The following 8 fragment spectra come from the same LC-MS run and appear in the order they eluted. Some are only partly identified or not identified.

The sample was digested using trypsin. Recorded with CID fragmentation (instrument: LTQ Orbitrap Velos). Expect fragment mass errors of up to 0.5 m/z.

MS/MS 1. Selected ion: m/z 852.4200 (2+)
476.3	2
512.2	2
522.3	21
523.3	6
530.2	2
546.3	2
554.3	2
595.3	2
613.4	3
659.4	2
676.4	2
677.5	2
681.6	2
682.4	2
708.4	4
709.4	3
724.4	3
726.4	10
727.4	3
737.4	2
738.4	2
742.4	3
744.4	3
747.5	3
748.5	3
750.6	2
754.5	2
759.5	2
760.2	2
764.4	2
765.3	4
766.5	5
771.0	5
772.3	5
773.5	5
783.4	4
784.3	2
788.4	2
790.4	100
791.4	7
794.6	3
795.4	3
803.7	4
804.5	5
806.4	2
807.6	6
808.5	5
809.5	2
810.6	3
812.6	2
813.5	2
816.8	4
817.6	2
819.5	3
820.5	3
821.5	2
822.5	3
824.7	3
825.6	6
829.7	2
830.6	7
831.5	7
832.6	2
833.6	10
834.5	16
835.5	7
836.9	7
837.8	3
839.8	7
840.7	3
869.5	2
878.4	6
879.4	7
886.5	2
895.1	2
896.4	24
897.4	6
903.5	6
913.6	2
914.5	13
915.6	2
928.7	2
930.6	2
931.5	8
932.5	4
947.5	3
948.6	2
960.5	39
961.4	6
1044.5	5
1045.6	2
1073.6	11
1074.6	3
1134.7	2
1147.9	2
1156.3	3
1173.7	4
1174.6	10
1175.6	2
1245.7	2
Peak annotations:
b6-H2O: 512.2
b6: 530.2
y4: 546.3
b7-H2O: 613.4
b8-H2O: 726.4
b8: 744.4
b9-H2O: 783.4
y6: 790.4
y6 13C: 791.4
b10-H2O: 896.4
y7: 903.5
b10: 914.5
b10 13C: 915.6
y8: 960.5
y8 13C: 961.4
y9: 1073.6
y9 13C: 1074.6
y10: 1174.6
y10 13C: 1175.6
y11: 1245.7
Candidates, best first: {"ATN(deam)GNATIGIPFQNER": 0.55, "ATNGN(deam)ATIGIPFQNER": 0.40}
These differ only in where the modification sits.

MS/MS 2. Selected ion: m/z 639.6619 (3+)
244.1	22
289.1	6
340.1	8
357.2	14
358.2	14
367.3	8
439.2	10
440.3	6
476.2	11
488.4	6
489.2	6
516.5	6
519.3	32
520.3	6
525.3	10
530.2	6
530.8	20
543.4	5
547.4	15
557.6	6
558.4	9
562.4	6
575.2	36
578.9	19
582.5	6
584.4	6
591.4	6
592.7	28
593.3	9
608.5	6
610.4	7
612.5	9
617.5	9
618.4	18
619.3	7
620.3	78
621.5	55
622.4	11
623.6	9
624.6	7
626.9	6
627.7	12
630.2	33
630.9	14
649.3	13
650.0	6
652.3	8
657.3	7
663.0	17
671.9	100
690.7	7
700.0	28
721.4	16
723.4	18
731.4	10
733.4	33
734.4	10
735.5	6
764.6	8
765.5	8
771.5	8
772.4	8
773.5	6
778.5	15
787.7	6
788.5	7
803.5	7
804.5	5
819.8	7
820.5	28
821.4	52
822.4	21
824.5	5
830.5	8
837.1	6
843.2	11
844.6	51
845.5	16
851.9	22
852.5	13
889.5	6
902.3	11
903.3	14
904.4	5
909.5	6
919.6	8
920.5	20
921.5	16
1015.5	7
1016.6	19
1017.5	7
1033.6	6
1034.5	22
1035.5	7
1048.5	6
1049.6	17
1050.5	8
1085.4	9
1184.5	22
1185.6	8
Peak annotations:
y2: 289.1
b4: 476.2
y4: 519.3
y4 13C: 520.3
b10²⁺: 543.4
b5: 575.2
b11²⁺: 592.7
y5: 620.3
b12²⁺: 649.3
y12-H2O²⁺: 663.0
y12²⁺: 671.9
b13²⁺: 700.0
y13²⁺: 721.4
y6: 733.4
y6 13C: 734.4
y14²⁺: 778.5
y15²⁺: 851.9
y8: 889.5
y16²⁺: 909.5
b10: 1085.4
b11: 1184.5
b11 13C: 1185.6
Candidates, best first: {"VDFNVPLKDGVITN(deam)DNR": 0.80, "VDFNVPLKDGVITNDN(deam)R": 0.20}
These differ only in where the modification sits.

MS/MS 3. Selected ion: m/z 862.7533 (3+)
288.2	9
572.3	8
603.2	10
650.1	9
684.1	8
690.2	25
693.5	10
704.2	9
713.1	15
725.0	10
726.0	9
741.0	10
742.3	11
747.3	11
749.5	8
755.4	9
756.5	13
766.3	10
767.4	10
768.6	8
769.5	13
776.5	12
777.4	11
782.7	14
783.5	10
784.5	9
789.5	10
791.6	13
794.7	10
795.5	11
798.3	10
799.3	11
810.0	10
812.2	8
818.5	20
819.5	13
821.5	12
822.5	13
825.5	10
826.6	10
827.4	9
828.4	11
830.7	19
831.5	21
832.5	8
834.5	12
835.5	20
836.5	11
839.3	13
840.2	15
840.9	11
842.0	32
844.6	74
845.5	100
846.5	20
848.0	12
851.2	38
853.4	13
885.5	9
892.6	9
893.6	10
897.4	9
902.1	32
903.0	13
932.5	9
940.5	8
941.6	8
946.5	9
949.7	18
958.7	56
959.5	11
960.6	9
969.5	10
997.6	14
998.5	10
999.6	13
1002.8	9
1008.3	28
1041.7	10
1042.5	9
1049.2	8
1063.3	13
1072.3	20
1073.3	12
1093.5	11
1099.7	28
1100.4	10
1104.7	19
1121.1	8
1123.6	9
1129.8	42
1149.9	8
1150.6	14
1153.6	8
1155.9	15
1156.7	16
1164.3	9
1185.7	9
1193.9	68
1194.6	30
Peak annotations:
y2: 288.2
b6: 572.3
y5: 603.2
y6: 690.2
b14²⁺: 747.3
b8-H2O: 766.3
y7: 818.5
y7 13C: 819.5
y14²⁺: 845.5
b9: 897.4
y15²⁺: 902.1
y8: 946.5
y16²⁺: 958.7
y17²⁺: 1008.3
b19²⁺: 1049.2
y18²⁺: 1072.3
y9: 1093.5
y19²⁺: 1129.8
b21²⁺: 1149.9
y21²⁺: 1193.9
Candidates, best first: {"AEGADQVILTDHNEFQQSISDIR": 0.99}

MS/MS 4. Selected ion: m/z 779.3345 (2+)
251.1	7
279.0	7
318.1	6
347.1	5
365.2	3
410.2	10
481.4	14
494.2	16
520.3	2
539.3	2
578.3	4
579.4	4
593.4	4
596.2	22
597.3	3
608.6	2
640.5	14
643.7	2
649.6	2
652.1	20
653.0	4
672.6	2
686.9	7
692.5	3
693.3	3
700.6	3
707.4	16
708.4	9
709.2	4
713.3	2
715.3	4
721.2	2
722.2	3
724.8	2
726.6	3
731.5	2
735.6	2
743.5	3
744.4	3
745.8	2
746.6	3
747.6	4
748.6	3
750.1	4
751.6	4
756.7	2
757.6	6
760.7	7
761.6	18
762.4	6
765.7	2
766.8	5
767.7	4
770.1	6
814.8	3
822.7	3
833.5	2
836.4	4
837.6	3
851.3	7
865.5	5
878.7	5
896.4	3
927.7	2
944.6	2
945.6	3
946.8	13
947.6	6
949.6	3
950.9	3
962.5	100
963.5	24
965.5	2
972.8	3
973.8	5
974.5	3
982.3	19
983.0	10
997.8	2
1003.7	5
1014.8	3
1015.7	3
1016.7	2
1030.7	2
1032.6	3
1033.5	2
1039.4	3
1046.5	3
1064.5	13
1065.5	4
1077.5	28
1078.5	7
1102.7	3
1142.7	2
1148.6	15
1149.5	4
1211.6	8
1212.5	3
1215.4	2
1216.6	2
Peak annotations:
a2: 251.1
y3: 347.1
b3: 410.2
b4: 481.4
y4: 494.2
b5-H2O: 578.3
y5: 593.4
b5: 596.2
b5 13C: 597.3
y12²⁺: 640.5
b6: 693.3
y6: 707.4
y6 13C: 708.4
b8: 851.3
y8: 865.5
y9-H2O: 944.6
y9: 962.5
y9 13C: 963.5
b9: 965.5
b10-H2O: 1046.5
b10: 1064.5
b10 13C: 1065.5
y10: 1077.5
y10 13C: 1078.5
y11: 1148.6
y11 13C: 1149.5
b11: 1211.6
b11 13C: 1212.5
Candidates, best first: {"DYMADPSANVFN(deam)GR": 0.90}

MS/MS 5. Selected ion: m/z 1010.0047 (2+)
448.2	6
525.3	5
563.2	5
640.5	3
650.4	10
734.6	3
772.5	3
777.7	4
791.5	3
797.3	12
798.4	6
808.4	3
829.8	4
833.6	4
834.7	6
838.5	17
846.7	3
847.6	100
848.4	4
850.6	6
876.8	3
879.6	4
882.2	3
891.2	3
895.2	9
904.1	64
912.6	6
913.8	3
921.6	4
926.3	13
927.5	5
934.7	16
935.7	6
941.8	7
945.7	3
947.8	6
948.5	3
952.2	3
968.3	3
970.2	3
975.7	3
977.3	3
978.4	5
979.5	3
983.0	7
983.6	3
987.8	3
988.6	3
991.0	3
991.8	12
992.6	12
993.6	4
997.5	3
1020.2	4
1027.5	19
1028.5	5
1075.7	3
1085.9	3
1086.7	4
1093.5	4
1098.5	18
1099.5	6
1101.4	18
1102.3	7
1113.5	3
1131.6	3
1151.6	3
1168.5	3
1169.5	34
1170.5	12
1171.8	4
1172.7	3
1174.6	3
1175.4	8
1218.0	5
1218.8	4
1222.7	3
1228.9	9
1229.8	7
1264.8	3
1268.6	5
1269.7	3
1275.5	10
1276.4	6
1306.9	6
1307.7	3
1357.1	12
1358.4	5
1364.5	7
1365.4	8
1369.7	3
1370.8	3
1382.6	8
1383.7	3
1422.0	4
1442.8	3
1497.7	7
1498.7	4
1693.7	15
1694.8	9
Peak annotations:
y4: 448.2
y5: 563.2
y6: 650.4
y7: 797.3
y7 13C: 798.4
b8-NH3: 833.6
y16-H2O²⁺: 838.5
y16²⁺: 847.6
b8: 850.6
y17-H2O²⁺: 895.2
y17²⁺: 904.1
b9: 921.6
y8: 926.3
y8 13C: 927.5
y9: 1027.5
y9 13C: 1028.5
b11-H2O: 1075.7
b11: 1093.5
y10: 1098.5
y10 13C: 1099.5
y11: 1169.5
y11 13C: 1170.5
b12: 1222.7
y12: 1268.6
y12 13C: 1269.7
y13-H2O: 1364.5
b13: 1369.7
b13 13C: 1370.8
y13: 1382.6
y13 13C: 1383.7
y14: 1497.7
y14 13C: 1498.7
y16: 1693.7
y16 13C: 1694.8
Candidates, best first: {"IVLPVDNVAATEFSN(deam)DASR": 0.98}

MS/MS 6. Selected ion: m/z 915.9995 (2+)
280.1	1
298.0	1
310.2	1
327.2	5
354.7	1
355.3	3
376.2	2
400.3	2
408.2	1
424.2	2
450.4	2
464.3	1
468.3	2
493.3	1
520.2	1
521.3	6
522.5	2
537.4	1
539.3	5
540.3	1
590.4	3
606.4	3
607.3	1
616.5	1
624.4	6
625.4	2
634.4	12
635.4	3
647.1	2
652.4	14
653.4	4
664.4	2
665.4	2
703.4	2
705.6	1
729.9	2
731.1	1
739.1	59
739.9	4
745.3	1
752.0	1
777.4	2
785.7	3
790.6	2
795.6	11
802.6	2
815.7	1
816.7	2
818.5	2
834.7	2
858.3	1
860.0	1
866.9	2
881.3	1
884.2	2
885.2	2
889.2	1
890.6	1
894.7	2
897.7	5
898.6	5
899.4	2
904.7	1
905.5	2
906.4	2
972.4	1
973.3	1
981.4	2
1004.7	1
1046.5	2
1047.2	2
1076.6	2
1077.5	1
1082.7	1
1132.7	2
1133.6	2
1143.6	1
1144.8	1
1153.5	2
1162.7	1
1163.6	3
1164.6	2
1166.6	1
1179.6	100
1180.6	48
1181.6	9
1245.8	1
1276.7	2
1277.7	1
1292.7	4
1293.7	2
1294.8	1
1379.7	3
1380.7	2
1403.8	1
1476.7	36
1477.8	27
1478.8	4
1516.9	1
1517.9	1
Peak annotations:
a4: 327.2
b4: 355.3
b6-H2O: 521.3
b6-H2O 13C: 522.5
b6: 539.3
b6 13C: 540.3
y11²⁺: 590.4
a7: 624.4
b7-H2O: 634.4
b7: 652.4
b7 13C: 653.4
y14-H2O²⁺: 729.9
y14²⁺: 739.1
y15²⁺: 795.6
y8: 818.5
y11: 1179.6
y11 13C: 1180.6
y12: 1292.7
y12 13C: 1293.7
y13: 1379.7
y13 13C: 1380.7
y14: 1476.7
y14 13C: 1477.8
Candidates, best first: {"LGALPSIPTYDEVVAASK": 0.99}

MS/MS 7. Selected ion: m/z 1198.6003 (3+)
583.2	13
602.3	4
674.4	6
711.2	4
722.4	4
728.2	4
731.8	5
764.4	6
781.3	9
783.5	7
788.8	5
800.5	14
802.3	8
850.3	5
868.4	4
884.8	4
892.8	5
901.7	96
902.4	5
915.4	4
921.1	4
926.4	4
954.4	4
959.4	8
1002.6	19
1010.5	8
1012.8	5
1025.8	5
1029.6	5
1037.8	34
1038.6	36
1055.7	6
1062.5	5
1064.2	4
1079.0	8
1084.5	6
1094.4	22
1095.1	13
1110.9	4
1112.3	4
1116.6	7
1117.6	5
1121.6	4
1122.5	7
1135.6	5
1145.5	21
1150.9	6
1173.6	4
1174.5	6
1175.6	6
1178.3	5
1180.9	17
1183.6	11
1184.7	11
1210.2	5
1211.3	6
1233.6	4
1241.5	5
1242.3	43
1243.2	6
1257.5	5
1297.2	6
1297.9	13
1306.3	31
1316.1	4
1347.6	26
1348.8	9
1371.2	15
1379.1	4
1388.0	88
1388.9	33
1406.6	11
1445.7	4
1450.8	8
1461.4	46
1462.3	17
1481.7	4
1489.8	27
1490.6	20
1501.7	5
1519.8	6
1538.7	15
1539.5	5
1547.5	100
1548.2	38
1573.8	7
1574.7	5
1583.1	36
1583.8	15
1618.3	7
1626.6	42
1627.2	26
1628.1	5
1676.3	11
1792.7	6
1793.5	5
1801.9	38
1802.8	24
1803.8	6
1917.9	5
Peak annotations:
y9-NH3: 783.5
y9: 800.5
b9-H2O: 802.3
y18²⁺: 901.7
y10: 915.4
y19²⁺: 959.4
y20²⁺: 1002.6
y21²⁺: 1037.8
y11: 1062.5
y22²⁺ or b11-NH3: 1094.4
y12-H2O: 1173.6
y12-NH3: 1174.5
y24-H2O²⁺: 1183.6
y25²⁺: 1242.3
y26²⁺: 1306.3
y14: 1347.6
y14 13C: 1348.8
y27²⁺: 1388.0
b14: 1406.6
y15-NH3: 1445.7
y28²⁺: 1461.4
y29²⁺: 1489.8
b15-H2O: 1501.7
b15: 1519.8
y30-NH3²⁺ or y30-H2O²⁺: 1538.7
y30²⁺: 1547.5
y31²⁺: 1583.1
y32²⁺: 1626.6
y33²⁺: 1676.3
b18: 1792.7
y18: 1801.9
y18 13C: 1802.8
Candidates, best first: {"AATVSAN(deam)GFYQVPVIASDPQNDGVEFDKGALAAAAK": 0.95}

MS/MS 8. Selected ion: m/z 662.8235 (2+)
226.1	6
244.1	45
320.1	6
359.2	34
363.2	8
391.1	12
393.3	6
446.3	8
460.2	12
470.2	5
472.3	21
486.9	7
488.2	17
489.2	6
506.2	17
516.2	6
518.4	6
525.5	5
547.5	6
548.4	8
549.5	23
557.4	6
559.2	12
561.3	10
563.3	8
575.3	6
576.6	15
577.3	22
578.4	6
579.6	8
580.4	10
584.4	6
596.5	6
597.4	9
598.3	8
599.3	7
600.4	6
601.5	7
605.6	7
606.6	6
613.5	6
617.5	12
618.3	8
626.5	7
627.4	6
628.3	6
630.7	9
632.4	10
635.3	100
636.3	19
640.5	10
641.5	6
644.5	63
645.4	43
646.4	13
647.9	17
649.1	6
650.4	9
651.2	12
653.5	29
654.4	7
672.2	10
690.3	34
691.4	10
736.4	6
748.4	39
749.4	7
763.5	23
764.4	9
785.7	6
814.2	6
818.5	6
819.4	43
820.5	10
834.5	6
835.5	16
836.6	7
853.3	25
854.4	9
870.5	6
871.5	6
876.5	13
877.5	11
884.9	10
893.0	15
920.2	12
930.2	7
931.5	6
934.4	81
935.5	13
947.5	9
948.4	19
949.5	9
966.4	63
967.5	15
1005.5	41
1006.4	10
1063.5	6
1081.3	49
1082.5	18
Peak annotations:
y2-H2O: 226.1
y2: 244.1
b3: 320.1
y3: 359.2
a4: 363.2
b4: 391.1
y4: 472.3
b5-H2O: 488.2
b5: 506.2
b6-H2O: 559.2
y5: 635.3
y5 13C: 636.3
b7-H2O: 672.2
b7: 690.3
b7 13C: 691.4
y6: 748.4
y6 13C: 749.4
y7: 819.4
y7 13C: 820.5
b8: 853.3
b8 13C: 854.4
y8: 934.4
y8 13C: 935.5
b9-H2O: 948.4
b9-H2O 13C: 949.5
b9: 966.4
b9 13C: 967.5
y9: 1005.5
y9 13C: 1006.4
b10: 1081.3
b10 13C: 1082.5
Candidates, best first: {"N(deam)GFADALYLDPK": 0.99}